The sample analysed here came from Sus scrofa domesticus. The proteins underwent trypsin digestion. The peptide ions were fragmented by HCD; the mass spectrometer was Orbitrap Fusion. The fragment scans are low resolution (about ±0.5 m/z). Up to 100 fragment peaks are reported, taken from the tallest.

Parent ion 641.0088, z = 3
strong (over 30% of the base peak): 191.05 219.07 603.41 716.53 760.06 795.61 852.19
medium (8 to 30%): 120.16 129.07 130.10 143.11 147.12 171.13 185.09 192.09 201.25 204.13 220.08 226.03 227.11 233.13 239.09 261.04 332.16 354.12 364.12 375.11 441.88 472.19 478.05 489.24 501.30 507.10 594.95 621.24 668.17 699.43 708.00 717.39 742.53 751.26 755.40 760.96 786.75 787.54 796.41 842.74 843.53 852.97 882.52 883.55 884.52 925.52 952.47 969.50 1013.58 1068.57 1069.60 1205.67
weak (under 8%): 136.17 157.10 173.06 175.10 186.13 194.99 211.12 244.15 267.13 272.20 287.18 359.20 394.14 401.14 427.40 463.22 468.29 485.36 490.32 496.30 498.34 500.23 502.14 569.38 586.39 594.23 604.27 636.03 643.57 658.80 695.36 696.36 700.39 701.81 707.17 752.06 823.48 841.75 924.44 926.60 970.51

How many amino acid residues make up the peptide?
18 residues in total.

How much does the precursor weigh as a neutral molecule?
With 1.00728 as the proton mass, (m/z − 1.00728) × 3 = 1920.005 Da.

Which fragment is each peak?
y1 +K (147.12), y2 +G (204.13), y4 +GN (375.11), y5 +N (489.24), y7 +PI (699.43), y9 +NR (969.50), y9^2 (485.36), y10 +V (1068.57), y11 +H (1205.67), y11^2 (603.41), y12^2 +E (668.17), y13^2 +P (716.53), y14^2 +S (760.06), y14^3 (507.10), y15^2 +A (795.61), y16^2 +L (852.19), y17^2 +F (925.52), b2 +AF (219.07), b3 +L (332.16), b9 (952.47), y1-H2O (129.07), b6-H2O (569.38), a2 (191.05), b5-H2O or y5-NH3 (472.19), b13-H2O^2 or y13-NH3^2 (708.00), immonium F (120.16), y7+i (700.39), y9+i (970.51), y10+i (1069.60)

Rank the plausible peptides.
AFLASPEHVNRPINGNGK, near certain